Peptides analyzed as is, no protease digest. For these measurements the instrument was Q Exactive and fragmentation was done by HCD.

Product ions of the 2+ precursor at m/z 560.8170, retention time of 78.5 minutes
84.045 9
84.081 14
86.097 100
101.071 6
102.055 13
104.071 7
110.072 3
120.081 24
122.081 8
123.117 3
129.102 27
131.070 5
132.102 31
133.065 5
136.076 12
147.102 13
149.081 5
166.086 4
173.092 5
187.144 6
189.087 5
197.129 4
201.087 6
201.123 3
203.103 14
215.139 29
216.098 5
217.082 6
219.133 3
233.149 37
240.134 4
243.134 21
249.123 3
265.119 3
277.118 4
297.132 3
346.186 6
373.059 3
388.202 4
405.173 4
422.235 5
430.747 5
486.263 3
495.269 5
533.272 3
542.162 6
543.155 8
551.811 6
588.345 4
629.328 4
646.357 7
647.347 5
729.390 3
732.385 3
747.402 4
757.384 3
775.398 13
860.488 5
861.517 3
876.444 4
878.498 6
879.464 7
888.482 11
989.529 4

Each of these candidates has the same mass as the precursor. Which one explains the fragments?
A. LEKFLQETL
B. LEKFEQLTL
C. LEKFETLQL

The peptide is LEKFEQLTL (B). Counting the matched b and y ions gives 7 for A, 9 for B and 6 for C.

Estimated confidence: 0.99
Matched peaks:
mz,ion
132.102,y1
233.149,y2
878.498,y7
243.134,b2
775.398,b6
388.202,b6++
888.482,b7
989.529,b8
495.269,b8++
860.488,y7-H2O
430.747,y7-H2O++
629.328,b5-H2O
757.384,b6-H2O
486.263,b8-H2O++
215.139,a2
747.402,a6
551.811,parent-H2O++
249.123,int(FE-CO)
277.118,int(FE)
533.272,int(KFEQ)
84.045,immonium E-H2O
84.081,immonium K-NH3
86.097,immonium L/I
101.071,immonium Q
102.055,immonium E
120.081,immonium F